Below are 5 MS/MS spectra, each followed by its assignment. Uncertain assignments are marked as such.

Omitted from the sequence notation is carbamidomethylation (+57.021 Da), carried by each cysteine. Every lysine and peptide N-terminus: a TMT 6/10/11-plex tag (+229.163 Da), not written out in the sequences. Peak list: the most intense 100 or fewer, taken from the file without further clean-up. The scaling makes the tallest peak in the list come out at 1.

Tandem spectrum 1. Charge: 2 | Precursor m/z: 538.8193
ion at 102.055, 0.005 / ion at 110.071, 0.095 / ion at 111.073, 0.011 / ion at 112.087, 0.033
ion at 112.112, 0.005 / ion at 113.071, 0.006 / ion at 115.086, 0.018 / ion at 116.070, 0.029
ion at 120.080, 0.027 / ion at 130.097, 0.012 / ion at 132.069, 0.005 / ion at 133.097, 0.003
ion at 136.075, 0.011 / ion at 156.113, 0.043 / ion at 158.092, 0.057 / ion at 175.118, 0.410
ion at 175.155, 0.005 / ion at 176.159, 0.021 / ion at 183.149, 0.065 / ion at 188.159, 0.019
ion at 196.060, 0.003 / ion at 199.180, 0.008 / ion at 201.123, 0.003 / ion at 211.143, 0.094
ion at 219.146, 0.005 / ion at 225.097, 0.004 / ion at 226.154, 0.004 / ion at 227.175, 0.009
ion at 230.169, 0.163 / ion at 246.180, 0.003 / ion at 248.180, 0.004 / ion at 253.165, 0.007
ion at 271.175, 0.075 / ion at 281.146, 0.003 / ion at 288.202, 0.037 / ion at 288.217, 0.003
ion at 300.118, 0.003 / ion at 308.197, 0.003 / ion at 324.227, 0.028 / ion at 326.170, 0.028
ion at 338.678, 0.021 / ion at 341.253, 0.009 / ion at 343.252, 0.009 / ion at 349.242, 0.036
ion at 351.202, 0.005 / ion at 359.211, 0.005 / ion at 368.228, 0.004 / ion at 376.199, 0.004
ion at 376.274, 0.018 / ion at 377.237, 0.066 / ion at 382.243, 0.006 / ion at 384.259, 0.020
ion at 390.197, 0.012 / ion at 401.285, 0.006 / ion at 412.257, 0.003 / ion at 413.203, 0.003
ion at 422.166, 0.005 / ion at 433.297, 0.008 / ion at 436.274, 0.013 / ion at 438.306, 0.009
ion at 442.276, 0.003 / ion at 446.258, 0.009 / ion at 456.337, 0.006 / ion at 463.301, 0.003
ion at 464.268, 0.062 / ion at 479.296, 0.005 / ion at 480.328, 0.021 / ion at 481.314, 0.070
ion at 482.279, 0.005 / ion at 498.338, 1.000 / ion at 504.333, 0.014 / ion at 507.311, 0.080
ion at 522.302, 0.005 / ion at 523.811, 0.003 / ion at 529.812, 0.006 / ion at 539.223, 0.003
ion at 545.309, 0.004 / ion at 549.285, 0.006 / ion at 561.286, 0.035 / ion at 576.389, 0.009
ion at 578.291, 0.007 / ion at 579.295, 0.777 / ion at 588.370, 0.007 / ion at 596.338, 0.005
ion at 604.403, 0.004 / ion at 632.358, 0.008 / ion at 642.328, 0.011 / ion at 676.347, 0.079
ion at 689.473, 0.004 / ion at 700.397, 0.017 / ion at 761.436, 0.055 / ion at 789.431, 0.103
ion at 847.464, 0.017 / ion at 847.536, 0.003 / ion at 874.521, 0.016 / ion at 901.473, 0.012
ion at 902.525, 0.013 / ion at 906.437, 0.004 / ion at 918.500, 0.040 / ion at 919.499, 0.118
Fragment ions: 175.118 (y1); 288.202 (y2); 401.285 (y3); 498.338 (y4); 700.397 (y6); 377.237 (b1); 464.268 (b2); 579.295 (b3); 676.347 (b4); 789.431 (b5); 158.092 (y1-NH3); 271.175 (y2-NH3); 384.259 (y3-NH3); 480.328 (y4-H2O); 481.314 (y4-NH3); 596.338 (y5-NH3); 446.258 (b2-H2O); 561.286 (b3-H2O); 349.242 (a1); 436.274 (a2); 761.436 (a5); 529.812 (precursor-H2O++); 183.149 (internal PL-CO); 199.180 (internal LL-CO); 211.143 (internal PL); 227.175 (internal LL); 300.118 (internal SDP); 324.227 (internal PLL); 326.170 (internal DPL); 413.203 (internal SDPL); 112.087 (imm R-NH3); 120.080 (imm F); 230.169 (tag ion)
Sequence: FSDPLLR, probability 90%

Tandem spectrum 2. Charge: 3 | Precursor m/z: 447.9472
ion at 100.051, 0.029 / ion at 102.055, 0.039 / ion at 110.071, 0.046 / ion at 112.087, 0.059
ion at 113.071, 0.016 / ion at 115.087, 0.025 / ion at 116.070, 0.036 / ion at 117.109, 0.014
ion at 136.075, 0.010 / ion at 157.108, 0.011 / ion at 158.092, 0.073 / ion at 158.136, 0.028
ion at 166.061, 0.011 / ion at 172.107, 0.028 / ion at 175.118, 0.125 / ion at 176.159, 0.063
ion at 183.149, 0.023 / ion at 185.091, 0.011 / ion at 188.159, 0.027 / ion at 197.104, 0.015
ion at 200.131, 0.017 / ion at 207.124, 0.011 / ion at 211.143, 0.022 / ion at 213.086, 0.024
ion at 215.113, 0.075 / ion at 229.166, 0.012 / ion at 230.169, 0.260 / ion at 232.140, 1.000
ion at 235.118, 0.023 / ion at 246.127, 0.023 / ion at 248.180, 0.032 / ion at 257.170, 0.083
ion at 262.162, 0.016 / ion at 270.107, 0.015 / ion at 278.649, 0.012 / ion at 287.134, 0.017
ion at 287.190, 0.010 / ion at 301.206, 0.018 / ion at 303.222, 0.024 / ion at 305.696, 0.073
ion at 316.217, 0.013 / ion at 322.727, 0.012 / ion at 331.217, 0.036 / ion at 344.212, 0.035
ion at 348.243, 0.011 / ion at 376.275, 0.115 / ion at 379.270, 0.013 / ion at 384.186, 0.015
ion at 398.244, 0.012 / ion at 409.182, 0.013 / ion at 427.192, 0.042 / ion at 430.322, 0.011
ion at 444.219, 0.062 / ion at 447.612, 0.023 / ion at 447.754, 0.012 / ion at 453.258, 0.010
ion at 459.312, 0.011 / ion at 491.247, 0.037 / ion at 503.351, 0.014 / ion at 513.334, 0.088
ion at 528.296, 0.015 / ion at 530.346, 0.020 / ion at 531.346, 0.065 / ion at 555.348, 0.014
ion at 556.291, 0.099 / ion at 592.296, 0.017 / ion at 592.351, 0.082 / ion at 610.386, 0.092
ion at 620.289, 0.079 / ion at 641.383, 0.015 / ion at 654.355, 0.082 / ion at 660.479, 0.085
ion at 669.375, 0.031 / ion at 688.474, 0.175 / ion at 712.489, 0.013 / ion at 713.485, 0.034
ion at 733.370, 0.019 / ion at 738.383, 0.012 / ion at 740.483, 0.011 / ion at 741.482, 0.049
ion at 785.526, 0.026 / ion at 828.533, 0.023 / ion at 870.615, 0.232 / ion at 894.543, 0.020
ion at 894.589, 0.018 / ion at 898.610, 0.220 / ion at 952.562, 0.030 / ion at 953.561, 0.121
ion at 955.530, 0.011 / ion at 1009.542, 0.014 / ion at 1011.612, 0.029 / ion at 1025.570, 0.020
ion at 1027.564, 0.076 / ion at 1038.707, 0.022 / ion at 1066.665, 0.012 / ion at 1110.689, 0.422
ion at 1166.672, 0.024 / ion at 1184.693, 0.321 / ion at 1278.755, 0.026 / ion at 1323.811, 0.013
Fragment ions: 175.118 (y1); 232.140 (y2); 444.219 (y4); 654.355 (y6); 1011.612 (y7); 331.217 (b1); 688.474 (b2); 785.526 (b3); 898.610 (b4); 1110.689 (b6); 157.108 (y1-H2O); 158.092 (y1-NH3); 215.113 (y2-NH3); 427.192 (y4-NH3); 303.222 (a1); 660.479 (a2); 870.615 (a4); 183.149 (internal PI-CO); 185.091 (internal PD-CO); 211.143 (internal PI); 213.086 (internal PD); 270.107 (internal PDG); 112.087 (imm R-NH3); 230.169 (tag ion)
Sequence: TKPIPDGR, probability 85%

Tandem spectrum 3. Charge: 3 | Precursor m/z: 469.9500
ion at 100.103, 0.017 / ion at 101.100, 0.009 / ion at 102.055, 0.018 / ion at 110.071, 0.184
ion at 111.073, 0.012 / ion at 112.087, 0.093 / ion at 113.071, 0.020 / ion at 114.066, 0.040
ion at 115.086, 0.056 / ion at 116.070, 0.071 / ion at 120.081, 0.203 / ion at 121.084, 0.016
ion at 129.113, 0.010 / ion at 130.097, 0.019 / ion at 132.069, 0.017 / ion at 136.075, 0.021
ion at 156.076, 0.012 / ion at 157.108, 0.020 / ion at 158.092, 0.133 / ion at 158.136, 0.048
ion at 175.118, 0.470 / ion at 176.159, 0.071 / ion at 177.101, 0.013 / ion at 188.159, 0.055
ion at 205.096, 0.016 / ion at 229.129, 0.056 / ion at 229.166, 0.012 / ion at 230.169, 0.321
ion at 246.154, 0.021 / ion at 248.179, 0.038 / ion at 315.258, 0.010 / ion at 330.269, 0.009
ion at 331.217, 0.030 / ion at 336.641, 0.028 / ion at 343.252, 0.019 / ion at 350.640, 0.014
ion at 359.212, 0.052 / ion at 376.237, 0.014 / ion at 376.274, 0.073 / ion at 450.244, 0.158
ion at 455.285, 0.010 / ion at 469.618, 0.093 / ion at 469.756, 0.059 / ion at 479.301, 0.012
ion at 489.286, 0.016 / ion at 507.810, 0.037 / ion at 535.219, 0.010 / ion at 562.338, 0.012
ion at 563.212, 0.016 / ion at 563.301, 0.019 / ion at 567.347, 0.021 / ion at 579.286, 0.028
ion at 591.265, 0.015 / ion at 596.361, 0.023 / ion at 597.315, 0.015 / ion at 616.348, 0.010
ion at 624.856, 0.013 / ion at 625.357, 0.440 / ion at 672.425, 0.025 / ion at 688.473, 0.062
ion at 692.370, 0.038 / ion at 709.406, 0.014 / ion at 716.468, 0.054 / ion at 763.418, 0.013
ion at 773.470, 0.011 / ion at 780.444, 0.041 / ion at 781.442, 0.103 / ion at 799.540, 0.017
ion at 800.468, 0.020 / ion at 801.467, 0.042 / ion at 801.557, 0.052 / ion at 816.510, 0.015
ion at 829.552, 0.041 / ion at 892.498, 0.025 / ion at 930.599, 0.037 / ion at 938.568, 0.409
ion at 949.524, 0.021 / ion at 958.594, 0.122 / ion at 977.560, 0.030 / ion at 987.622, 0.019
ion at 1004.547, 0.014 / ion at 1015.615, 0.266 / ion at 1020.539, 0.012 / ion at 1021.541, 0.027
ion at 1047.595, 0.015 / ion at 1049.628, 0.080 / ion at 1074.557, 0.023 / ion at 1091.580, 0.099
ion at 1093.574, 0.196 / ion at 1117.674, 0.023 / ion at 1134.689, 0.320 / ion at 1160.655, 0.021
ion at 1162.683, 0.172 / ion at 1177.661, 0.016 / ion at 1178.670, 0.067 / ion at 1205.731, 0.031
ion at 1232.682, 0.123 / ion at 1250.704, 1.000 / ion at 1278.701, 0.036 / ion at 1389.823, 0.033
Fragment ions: 175.118 (y1); 246.154 (y2); 450.244 (y4); 579.286 (y5); 692.370 (y6); 1049.628 (y7); 359.212 (b1); 716.468 (b2); 829.552 (b3); 958.594 (b4); 1015.615 (b5); 1162.683 (b6); 157.108 (y1-H2O); 158.092 (y1-NH3); 229.129 (y2-NH3); 331.217 (a1); 688.473 (a2); 801.557 (a3); 930.599 (a4); 987.622 (a5); 1134.689 (a6); 102.055 (imm E); 112.087 (imm R-NH3); 120.081 (imm F); 129.113 (imm R); 230.169 (tag ion); 121.084 (imm F isotope)
Sequence: EKLEGFAR, probability 95%

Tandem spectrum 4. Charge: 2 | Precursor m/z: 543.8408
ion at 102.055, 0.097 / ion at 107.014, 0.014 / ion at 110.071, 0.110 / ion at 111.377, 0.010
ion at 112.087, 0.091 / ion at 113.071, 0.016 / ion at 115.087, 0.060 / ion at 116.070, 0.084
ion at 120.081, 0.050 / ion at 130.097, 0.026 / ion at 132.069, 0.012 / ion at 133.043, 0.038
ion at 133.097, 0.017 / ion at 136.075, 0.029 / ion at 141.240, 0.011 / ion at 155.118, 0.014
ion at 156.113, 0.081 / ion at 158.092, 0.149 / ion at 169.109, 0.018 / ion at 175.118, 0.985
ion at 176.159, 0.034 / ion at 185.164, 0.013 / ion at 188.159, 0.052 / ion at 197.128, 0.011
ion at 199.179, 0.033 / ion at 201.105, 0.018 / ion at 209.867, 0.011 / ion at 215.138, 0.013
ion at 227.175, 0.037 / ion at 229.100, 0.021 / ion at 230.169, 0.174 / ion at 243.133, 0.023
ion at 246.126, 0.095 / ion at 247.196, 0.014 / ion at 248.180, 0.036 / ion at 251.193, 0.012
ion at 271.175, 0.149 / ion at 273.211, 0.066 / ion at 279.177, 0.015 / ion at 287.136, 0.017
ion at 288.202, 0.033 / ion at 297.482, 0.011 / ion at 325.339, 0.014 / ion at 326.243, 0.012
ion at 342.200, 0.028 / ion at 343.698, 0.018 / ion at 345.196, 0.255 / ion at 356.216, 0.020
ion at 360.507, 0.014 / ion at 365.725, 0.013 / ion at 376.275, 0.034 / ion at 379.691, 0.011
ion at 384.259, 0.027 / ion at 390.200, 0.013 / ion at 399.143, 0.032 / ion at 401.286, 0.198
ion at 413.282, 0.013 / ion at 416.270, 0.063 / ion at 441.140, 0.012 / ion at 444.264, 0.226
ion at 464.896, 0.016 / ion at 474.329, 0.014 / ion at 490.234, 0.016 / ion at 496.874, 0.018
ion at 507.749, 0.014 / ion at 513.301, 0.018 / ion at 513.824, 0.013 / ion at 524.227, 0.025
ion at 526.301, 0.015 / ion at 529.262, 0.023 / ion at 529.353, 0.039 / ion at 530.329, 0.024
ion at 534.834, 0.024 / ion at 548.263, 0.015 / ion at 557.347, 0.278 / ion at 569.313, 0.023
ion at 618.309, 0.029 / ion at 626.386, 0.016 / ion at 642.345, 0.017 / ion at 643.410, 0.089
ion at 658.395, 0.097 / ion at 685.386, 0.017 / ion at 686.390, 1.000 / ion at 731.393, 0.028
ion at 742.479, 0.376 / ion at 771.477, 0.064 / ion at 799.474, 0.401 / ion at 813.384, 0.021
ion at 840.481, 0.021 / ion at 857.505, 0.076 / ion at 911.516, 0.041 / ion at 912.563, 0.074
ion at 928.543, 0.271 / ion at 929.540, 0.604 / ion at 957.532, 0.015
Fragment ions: 175.118 (y1); 288.202 (y2); 401.286 (y3); 530.329 (y4); 643.410 (y5); 742.479 (y6); 345.196 (b1); 444.264 (b2); 557.347 (b3); 686.390 (b4); 799.474 (b5); 912.563 (b6); 158.092 (y1-NH3); 271.175 (y2-NH3); 384.259 (y3-NH3); 513.301 (y4-NH3); 626.386 (y5-NH3); 416.270 (a2); 529.353 (a3); 658.395 (a4); 771.477 (a5); 534.834 (precursor-H2O++); 199.179 (internal IL-CO); 215.138 (internal IE-CO); 227.175 (internal IL); 243.133 (internal IE); 342.200 (internal VIE); 356.216 (internal IEI); 102.055 (imm E); 112.087 (imm R-NH3); 230.169 (tag ion)
Sequence: DVIEILR, probability 60% / DIVEILR, probability 5%
The peaks leave doubt about the order of one residue pair.

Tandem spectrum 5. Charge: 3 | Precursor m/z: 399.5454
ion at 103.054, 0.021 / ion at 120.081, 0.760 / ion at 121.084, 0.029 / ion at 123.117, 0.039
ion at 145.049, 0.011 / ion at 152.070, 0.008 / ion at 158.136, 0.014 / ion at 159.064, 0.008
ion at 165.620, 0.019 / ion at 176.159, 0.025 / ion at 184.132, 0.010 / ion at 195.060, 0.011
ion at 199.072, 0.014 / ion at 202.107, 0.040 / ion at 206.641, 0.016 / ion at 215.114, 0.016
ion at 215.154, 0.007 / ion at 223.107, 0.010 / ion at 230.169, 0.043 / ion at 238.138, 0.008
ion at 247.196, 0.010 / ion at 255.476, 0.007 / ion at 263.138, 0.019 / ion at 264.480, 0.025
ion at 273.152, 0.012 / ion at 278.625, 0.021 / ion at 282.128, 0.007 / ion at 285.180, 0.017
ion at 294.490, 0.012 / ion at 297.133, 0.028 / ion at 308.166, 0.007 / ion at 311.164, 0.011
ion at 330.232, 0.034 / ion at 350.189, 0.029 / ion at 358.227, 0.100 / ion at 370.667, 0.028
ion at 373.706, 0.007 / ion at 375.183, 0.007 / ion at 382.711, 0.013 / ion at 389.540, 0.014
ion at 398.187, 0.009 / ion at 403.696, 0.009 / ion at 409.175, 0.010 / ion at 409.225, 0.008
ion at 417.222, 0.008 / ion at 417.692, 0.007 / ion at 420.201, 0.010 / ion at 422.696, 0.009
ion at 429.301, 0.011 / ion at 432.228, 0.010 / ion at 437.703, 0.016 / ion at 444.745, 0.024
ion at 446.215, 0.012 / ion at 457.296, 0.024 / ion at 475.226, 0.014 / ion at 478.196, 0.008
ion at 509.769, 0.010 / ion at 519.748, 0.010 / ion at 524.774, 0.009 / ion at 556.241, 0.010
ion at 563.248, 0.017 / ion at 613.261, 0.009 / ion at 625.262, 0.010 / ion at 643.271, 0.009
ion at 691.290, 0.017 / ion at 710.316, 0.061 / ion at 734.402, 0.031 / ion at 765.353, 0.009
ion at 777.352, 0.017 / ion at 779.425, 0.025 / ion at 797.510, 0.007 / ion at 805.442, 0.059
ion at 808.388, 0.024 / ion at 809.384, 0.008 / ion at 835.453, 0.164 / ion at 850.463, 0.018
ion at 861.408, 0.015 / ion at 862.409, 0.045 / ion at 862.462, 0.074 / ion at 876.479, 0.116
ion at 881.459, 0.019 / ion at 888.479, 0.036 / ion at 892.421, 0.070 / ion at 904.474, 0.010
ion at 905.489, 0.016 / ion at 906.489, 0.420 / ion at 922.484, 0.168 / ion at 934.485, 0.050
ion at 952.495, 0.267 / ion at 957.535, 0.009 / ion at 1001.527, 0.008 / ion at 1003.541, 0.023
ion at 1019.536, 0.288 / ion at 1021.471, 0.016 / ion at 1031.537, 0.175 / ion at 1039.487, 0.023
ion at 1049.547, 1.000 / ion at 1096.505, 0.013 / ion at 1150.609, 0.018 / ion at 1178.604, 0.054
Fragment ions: no ion series assigned
Sequence: unassigned

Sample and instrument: The sample was prepared from Nematostella vectensis. The protease used was trypsin. The experiment used Q Exactive as its mass spectrometer.